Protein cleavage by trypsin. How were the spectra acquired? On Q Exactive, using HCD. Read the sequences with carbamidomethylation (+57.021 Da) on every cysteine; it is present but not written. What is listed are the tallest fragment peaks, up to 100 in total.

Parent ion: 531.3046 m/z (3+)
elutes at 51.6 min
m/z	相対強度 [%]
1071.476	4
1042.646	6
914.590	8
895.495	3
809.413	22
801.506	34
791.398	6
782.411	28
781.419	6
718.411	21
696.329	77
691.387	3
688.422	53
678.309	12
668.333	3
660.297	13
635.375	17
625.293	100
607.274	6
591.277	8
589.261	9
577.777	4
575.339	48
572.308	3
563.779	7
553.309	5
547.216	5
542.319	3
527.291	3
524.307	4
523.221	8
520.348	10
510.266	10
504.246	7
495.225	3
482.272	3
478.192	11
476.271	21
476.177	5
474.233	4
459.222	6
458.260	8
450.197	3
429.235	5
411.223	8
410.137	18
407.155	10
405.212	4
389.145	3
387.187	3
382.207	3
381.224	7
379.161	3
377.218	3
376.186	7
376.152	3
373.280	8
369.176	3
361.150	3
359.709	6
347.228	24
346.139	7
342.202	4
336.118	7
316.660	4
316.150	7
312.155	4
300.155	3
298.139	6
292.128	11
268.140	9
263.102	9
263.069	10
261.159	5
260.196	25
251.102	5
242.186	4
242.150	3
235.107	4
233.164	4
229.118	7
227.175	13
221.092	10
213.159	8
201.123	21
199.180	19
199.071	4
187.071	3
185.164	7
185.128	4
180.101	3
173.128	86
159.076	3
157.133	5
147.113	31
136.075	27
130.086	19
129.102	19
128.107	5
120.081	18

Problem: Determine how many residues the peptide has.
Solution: 15 residues long.

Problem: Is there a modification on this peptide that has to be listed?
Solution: The answer is no.

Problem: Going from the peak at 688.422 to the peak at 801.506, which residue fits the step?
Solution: Measured gap 113.084 versus residue mass 113.084: a match to leucine or isoleucine (L/I).

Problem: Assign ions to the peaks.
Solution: y1-H2O (129.102); y1-NH3 (130.086); imm(Y) (136.075); y1 (147.113); a2 (173.128); b2 (201.123); internal GAI (242.150); y2-H2O (242.186); y2 (260.196); internal YGA (292.128); internal VES-H2O (298.139); internal IAD (300.155); internal VES (316.150); internal DYG (336.118); internal IVE (342.202); y3 (347.228); b4-H2O (369.176); b4 (387.187); internal YGAI (405.212); internal ADYG (407.155); internal IVES (429.235); y4-H2O (458.260); y4 (476.271); y5 (575.339); b6-H2O (589.261); b6 (607.274); b7-H2O (660.297); b7 (678.309); y6 (688.422); b8 (791.398); y7 (801.506); y8 (914.590); y10 (1042.646)

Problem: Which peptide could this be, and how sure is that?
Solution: {"SIADYGAIIIVESLK": "almost certain"}